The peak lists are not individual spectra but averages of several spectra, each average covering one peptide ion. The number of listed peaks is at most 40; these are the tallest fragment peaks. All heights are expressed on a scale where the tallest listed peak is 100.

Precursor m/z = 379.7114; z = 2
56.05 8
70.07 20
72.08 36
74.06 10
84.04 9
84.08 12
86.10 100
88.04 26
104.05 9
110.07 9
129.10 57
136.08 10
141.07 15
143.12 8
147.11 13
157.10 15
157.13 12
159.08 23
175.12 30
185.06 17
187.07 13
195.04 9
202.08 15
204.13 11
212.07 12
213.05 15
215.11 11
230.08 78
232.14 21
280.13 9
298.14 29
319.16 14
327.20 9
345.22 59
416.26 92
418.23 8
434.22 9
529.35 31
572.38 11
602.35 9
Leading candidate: DNIALGR
Reliability: secure, 99%
Molecular formula: C31H55N11O11 | Monoisotopic mass: 757.4083 Da | Share of listed intensity explained: 54% | Bond coverage: 5 of 6 | From protein: Chain length determinant protein (wzzB, P76372) | Protein positions: 169-175 | Species: Escherichia coli | Order taken from the database: D1-N2
Interpreted peaks:
L/I immonium	86.10
a1	88.04
y1	175.12
a2	202.08
b2-H2O	212.07
b2-NH3	213.05
y2-NH3	215.11
b2	230.08
y2	232.14
y3	345.22
y4	416.26
y5	529.35

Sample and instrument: The origin of the sample is Escherichia coli. Acquired with HCD fragmentation.